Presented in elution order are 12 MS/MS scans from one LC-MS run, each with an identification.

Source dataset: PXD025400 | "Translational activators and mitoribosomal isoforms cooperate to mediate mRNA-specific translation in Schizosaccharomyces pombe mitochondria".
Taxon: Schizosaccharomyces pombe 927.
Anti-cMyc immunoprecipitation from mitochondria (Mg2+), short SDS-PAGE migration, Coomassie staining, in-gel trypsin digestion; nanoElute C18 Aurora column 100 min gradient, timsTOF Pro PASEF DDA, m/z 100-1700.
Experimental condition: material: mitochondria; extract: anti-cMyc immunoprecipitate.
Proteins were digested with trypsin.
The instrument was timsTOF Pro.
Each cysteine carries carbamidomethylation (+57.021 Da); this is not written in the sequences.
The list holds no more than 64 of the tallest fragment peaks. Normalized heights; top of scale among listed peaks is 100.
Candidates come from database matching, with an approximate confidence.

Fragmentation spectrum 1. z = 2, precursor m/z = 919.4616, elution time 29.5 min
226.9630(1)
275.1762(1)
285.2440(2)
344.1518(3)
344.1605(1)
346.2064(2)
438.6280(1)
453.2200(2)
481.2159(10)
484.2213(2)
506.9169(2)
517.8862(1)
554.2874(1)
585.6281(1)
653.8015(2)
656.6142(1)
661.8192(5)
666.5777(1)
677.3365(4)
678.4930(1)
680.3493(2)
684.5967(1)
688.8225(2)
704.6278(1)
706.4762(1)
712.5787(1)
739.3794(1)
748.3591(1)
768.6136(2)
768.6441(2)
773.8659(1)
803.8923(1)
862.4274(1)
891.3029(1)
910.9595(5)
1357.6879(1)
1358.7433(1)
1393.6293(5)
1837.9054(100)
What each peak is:
m/z 275.1762: y2
m/z 344.1605: b3
m/z 346.2064: y3
m/z 453.2200: a4
m/z 481.2159: b4
m/z 677.3365: b6
m/z 739.3794: y14-NH3++
m/z 773.8659: b15-NH3++
m/z 910.9595: prec-NH3++
m/z 1357.6879: y13
m/z 1393.6293: b13
m/z 1837.9054: prec
Top candidate: TNQHPVTTEEGQAVAQK, fairly confident
Mass error: +6.5 ppm
Cleavages seen: 6 of 16

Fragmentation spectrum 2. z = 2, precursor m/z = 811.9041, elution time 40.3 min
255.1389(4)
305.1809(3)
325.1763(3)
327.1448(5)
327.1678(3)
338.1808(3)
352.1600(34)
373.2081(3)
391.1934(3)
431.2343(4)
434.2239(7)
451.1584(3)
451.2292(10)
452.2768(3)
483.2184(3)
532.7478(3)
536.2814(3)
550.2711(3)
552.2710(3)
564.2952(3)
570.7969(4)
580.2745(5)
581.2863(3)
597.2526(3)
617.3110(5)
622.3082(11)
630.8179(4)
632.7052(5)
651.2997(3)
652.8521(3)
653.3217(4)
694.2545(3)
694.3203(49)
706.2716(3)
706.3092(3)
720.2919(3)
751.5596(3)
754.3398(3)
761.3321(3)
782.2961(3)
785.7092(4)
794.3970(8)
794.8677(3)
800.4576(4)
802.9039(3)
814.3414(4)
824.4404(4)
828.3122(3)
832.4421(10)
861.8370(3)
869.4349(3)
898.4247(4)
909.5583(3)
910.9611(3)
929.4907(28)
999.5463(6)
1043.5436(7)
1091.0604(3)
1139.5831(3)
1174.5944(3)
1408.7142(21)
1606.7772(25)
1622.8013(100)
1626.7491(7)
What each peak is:
m/z 305.1809: y3
m/z 352.1600: b3
m/z 434.2239: y4
m/z 451.2292: b4
m/z 580.2745: b5
m/z 622.3082: y6
m/z 651.2997: b12-NH3++
m/z 694.3203: b6
m/z 802.9039: prec-H2O++
m/z 832.4421: y8
m/z 929.4907: y9
m/z 1043.5436: y10
m/z 1408.7142: y13
m/z 1622.8013: prec
Top candidate: VDHVENPPLSTESAK, confident
Mass error: -0.7 ppm
Cleavages seen: 9 of 14

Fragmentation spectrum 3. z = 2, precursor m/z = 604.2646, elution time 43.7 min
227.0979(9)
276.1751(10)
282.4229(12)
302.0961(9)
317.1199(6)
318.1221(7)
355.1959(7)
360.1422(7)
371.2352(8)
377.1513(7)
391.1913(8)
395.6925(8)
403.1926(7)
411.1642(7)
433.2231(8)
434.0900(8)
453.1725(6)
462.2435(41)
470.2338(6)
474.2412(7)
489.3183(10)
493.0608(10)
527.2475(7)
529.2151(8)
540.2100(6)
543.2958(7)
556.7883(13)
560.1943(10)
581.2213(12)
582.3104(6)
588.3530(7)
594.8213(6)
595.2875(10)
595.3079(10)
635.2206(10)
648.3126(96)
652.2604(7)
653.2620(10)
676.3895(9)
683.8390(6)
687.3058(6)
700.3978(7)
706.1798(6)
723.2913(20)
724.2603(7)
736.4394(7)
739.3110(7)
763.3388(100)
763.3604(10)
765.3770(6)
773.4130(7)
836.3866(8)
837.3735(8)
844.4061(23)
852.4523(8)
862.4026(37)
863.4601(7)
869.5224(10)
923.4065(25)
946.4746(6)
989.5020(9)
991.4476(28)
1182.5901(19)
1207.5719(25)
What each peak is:
m/z 302.0961: int DGE
m/z 462.2435: y3
m/z 648.3126: y5
m/z 763.3388: y6
m/z 844.4061: y7-H2O
m/z 862.4026: y7
m/z 991.4476: y8
Top candidate: ESEVDGEWTR, confident
Mass error: -0.5 ppm
Cleavages seen: 5 of 9

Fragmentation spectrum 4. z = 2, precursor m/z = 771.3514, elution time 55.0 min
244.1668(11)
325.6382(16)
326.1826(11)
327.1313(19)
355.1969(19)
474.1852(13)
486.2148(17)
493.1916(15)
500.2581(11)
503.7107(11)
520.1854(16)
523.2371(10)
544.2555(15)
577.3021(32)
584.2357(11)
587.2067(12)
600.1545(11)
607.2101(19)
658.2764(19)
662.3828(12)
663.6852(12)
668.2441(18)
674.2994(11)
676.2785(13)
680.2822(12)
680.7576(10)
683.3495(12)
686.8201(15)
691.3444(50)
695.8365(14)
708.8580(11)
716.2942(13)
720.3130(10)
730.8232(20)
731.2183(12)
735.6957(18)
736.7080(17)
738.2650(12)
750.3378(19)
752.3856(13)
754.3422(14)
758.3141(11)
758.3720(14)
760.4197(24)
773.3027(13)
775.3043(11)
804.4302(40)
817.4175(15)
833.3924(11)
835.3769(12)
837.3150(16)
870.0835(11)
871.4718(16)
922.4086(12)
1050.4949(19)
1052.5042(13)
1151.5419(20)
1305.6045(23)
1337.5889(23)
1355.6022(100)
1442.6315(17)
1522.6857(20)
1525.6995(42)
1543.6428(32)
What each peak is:
m/z 244.1668: y2
m/z 474.1852: b5-H2O
m/z 577.3021: y5
m/z 691.3444: y6
m/z 738.2650: b7
m/z 804.4302: y7
m/z 871.4718: y8-CH4SO
m/z 1050.4949: y9
m/z 1151.5419: y10
Top candidate: STSDTDMLNM(ox)SVPK, confident
Mass error: +8.6 ppm
Cleavages seen: 6 of 13

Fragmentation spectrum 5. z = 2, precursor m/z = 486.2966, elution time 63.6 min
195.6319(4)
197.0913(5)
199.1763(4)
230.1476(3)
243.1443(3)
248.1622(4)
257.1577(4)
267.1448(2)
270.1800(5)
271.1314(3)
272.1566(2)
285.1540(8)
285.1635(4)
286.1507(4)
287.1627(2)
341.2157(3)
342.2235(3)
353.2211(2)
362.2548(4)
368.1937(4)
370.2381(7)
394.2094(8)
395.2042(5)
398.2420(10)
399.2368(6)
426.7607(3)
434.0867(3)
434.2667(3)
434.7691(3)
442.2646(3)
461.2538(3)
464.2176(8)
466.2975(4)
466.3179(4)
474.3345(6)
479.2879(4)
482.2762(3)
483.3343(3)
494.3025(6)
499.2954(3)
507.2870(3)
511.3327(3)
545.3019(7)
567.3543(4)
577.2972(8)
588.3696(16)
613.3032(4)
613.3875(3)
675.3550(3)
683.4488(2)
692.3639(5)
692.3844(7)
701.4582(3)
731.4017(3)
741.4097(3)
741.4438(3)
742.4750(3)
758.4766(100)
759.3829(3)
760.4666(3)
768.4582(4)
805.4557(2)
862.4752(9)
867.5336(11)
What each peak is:
m/z 197.0913: b2-NH3
m/z 230.1476: y2-H2O
m/z 243.1443: a3
m/z 248.1622: y2
m/z 270.1800: int VGL
m/z 342.2235: y6-H2O++
m/z 398.2420: int GLNI
m/z 442.2646: int NILT
m/z 474.3345: y4
m/z 588.3696: y5
m/z 683.4488: y6-H2O
m/z 701.4582: y6
m/z 741.4438: y7-NH3
m/z 758.4766: y7
Top candidate: NVGLNILTK, confident
Mass error: -2.6 ppm
Cleavages seen: 5 of 8

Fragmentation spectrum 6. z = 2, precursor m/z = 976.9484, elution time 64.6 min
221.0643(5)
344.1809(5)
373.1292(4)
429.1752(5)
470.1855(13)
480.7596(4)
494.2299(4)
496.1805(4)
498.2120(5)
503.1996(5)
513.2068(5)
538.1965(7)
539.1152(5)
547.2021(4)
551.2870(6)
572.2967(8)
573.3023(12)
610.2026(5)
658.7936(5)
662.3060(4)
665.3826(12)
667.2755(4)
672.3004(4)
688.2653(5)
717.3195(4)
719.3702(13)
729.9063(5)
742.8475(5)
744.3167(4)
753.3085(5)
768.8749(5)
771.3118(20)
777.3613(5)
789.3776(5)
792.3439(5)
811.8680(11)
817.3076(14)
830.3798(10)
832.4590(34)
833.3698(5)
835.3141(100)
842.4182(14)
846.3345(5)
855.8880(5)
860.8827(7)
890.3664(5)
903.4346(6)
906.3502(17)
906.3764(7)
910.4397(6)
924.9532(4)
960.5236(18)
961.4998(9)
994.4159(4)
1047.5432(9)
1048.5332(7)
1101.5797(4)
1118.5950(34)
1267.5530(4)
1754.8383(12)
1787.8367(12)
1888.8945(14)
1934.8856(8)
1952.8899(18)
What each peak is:
m/z 470.1855: int PGADE
m/z 480.7596: b9++
m/z 551.2870: b11-NH3++
m/z 572.2967: b6
m/z 610.2026: y5
m/z 719.3702: b7
m/z 771.3118: y8-CH4SO
m/z 817.3076: y8-H2O
m/z 832.4590: b8
m/z 835.3141: y8
m/z 903.4346: b18++
m/z 906.3502: y9
m/z 960.5236: b9
m/z 1047.5432: b10
m/z 1118.5950: b11
m/z 1787.8367: b18-H2O
m/z 1952.8899: prec
Top candidate: KGASVEFLQSAPGADEAM(ox)E, fairly confident
Mass error: -0.6 ppm
Cleavages seen: 8 of 18

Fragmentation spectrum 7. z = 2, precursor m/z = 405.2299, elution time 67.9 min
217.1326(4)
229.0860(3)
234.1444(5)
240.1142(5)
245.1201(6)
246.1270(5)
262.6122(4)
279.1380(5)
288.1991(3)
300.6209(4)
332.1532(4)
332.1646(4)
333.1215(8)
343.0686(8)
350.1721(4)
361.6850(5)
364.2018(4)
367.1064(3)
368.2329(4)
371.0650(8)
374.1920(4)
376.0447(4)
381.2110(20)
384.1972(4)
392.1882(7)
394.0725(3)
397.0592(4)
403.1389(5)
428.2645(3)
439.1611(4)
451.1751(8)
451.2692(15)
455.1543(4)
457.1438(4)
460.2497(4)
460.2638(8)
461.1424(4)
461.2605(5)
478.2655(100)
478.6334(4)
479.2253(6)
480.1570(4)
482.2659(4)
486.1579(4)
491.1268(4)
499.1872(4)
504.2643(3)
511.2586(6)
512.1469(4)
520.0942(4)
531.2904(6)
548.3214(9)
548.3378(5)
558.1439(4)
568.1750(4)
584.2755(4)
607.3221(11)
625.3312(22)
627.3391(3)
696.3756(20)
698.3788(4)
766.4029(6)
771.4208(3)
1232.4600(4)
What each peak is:
m/z 234.1444: y2
m/z 381.2110: y3
m/z 460.2497: y4-H2O
m/z 478.2655: y4
m/z 479.2253: int FPFS
m/z 607.3221: y5-H2O
m/z 625.3312: y5
m/z 696.3756: y6
Top candidate: LAFPFSK, confident
Mass error: -3.8 ppm
Cleavages seen: 5 of 6

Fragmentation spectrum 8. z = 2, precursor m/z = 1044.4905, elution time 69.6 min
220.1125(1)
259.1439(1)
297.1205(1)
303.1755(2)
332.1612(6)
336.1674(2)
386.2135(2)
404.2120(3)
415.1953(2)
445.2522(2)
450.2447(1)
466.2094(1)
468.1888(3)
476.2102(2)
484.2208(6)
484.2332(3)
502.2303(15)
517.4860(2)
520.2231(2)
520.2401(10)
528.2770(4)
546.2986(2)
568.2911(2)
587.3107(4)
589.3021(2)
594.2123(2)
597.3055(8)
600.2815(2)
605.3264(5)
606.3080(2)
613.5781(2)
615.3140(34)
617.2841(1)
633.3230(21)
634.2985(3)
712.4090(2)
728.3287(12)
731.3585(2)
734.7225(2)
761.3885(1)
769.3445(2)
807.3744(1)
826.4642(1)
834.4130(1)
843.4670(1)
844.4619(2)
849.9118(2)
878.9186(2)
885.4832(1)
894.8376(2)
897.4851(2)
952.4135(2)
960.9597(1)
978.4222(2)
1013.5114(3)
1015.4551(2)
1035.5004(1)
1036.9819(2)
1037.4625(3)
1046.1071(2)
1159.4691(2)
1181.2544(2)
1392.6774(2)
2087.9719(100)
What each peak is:
m/z 259.1439: y2-NH3
m/z 332.1612: b3
m/z 386.2135: y3-H2O
m/z 502.2303: b5-H2O
m/z 520.2401: b5
m/z 605.3264: a6
m/z 615.3140: b6-H2O
m/z 633.3230: b6
m/z 728.3287: y12++
m/z 769.3445: y6
m/z 843.4670: b8
m/z 878.9186: y15++
m/z 2087.9719: prec
Top candidate: SPFSTIPLSM(ox)NQDSYQTR, fairly confident
Mass error: +1.7 ppm
Cleavages seen: 5 of 17

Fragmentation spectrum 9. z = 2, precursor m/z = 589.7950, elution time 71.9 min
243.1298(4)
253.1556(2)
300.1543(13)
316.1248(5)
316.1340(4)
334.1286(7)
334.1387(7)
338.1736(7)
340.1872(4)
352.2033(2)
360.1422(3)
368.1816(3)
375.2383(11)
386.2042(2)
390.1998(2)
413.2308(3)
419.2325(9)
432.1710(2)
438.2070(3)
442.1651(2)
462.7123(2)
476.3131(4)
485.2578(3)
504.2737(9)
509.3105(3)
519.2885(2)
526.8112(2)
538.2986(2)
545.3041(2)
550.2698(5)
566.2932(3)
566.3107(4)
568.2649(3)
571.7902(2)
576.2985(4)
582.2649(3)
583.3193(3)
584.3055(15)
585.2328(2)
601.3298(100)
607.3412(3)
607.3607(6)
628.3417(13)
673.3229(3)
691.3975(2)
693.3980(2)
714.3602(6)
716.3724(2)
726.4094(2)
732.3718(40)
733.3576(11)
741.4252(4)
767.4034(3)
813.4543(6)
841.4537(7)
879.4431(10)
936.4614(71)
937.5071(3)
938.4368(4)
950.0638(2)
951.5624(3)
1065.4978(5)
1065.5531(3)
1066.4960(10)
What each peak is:
m/z 243.1298: b2
m/z 300.1543: b3
m/z 334.1387: int EGF
m/z 340.1872: int PEL
m/z 375.2383: y3
m/z 504.2737: y4
m/z 583.3193: y5-H2O
m/z 584.3055: y5-NH3
m/z 601.3298: y5
m/z 714.3602: y6-H2O
m/z 732.3718: y6
m/z 879.4431: y7
m/z 936.4614: y8
m/z 1065.4978: y9
Top candidate: LEGFMPELSR, confident
Mass error: -4.0 ppm
Cleavages seen: 7 of 9

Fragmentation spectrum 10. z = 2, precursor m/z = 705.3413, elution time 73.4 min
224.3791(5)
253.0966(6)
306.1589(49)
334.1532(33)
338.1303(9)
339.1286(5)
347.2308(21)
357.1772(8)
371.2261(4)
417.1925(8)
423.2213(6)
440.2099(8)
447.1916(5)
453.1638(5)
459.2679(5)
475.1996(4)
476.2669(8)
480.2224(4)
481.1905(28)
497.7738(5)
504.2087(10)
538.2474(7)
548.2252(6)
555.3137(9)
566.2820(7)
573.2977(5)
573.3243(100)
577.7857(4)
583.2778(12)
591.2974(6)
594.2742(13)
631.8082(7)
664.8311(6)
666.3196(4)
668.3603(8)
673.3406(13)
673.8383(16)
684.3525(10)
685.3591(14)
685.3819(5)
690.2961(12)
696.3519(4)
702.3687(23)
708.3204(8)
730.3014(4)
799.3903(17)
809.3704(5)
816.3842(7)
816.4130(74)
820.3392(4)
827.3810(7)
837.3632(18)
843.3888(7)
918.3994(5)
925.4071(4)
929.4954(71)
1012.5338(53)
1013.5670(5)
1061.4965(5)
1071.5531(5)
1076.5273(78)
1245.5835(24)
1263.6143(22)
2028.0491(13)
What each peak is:
m/z 306.1589: a2
m/z 334.1532: b2
m/z 347.2308: y3
m/z 357.1772: int LNE
m/z 417.1925: b3-CH4SO
m/z 476.2669: y4
m/z 481.1905: b3
m/z 504.2087: int M(ox)LNE
m/z 555.3137: y5-H2O
m/z 566.2820: a4
m/z 573.3243: y5
m/z 594.2742: b4
m/z 631.8082: y10++
m/z 673.3406: prec-CH4SO++
m/z 673.8383: prec-CH4SO++ 13C
m/z 684.3525: y6-H2O
m/z 702.3687: y6
m/z 708.3204: b5
m/z 799.3903: y7-NH3
m/z 809.3704: a6
m/z 816.4130: y7
m/z 820.3392: b6-NH3
m/z 837.3632: b6
m/z 929.4954: y8
m/z 1012.5338: y9-CH4SO
m/z 1076.5273: y9
Top candidate: FWM(ox)LNEPEISK, confident
Mass error: -1.2 ppm
Cleavages seen: 8 of 10

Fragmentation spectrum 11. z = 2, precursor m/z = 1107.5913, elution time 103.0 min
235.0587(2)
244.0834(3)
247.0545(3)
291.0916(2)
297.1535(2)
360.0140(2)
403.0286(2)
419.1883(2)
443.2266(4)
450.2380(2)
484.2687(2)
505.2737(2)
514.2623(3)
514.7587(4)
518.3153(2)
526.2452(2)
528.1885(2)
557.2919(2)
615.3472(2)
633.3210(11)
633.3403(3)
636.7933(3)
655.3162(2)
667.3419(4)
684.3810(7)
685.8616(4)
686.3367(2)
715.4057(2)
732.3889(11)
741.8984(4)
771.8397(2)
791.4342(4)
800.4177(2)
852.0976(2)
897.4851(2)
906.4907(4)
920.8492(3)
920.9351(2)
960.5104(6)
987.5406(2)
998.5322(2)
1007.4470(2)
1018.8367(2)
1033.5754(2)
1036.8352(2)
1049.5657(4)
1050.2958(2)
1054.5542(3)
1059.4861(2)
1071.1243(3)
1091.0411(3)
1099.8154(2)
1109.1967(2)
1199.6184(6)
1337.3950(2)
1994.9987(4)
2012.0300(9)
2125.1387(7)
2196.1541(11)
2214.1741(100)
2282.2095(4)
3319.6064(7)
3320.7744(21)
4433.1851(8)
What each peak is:
m/z 484.2687: b4
m/z 514.2623: y6-H2O
m/z 633.3210: y7
m/z 684.3810: b6
m/z 732.3889: y8
m/z 741.8984: b13++
m/z 791.4342: b14++
m/z 897.4851: b17-NH3++
m/z 960.5104: y10
m/z 1054.5542: b20-NH3++
m/z 1994.9987: b19-NH3
m/z 2012.0300: b19
m/z 2125.1387: b20
m/z 2214.1741: prec
Top candidate: QRQASITNELIDIVTGANSLA, fairly confident
Mass error: +1.3 ppm
Cleavages seen: 7 of 20

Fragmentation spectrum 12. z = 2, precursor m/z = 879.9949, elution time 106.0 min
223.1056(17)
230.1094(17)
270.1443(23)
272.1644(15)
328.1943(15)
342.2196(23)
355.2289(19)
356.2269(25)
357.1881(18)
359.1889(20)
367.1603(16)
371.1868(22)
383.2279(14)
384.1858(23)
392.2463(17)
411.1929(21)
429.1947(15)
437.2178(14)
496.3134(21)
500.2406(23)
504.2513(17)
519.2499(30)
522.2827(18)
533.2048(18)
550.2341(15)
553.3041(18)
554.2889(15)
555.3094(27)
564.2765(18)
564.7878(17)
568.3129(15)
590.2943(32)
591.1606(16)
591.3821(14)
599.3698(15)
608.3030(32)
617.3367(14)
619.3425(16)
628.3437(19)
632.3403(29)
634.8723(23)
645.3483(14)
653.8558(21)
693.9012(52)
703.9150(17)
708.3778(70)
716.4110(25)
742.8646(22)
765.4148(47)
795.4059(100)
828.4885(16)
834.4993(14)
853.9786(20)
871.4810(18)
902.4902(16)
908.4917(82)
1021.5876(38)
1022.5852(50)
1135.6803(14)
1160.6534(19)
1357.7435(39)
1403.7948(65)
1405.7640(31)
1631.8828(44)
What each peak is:
m/z 270.1443: int PTA
m/z 383.2279: int PTAL
m/z 384.1858: int ANPT
m/z 496.3134: int PTALL
m/z 522.2827: y4
m/z 554.2889: b6
m/z 608.3030: b7-NH3
m/z 708.3778: y6
m/z 795.4059: y7
m/z 871.4810: prec-NH3++
m/z 908.4917: y8
m/z 1021.5876: y9
m/z 1403.7948: y13
Top candidate: GLANPTALLLSSVMMLK, fairly confident
Mass error: -1.8 ppm
Cleavages seen: 7 of 16